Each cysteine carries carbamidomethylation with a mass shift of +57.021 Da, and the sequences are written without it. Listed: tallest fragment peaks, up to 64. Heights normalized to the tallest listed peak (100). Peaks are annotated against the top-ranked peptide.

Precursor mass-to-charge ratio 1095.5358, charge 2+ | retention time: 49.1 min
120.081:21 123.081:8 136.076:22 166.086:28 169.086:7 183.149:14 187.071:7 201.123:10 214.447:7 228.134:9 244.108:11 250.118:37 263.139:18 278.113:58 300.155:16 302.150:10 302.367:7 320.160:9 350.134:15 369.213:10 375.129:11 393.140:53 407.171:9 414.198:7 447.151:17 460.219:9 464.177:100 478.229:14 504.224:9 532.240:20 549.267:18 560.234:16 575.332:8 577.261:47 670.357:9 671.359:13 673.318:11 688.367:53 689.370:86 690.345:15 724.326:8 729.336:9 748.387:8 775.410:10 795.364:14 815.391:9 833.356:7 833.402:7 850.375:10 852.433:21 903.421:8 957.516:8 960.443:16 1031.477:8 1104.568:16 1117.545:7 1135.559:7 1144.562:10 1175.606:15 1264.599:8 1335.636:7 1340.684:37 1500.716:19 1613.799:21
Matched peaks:
166.086 → y1 +F
903.421 → y8
960.443 → y9 +G
1031.477 → y10 +A
1144.562 → y11 +L
1340.684 → y13 +PV
1500.716 → y14 +C
1613.799 → y15 +L
278.113 → b2 +NY
393.140 → b3 +D
464.177 → b4 +A
577.261 → b5 +I
690.345 → b6 +L
850.375 → b7 +C
375.129 → b3-H2O
447.151 → b4-NH3
560.234 → b5-NH3
673.318 → b6-NH3
833.356 → b7-NH3
250.118 → a2
549.267 → a5
187.071 → int DA
201.123 → int SI
300.155 → int DAI
350.134 → int YDA
575.332 → int PVLAGH
120.081 → imm F
136.076 → imm Y
Possible peptides:
#1 NYDAILCPVLAGHAESIEAF 99%
PTMs: only the fixed ones
Molecular formula: C98H148N24O31S
Monoisotopic mass: 2189.0463 Da

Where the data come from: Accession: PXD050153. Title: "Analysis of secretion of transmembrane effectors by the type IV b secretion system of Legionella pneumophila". The sample was obtained from Legionella pneumophila. Digest: trypsin. Recorded with HCD fragmentation (instrument: Q Exactive).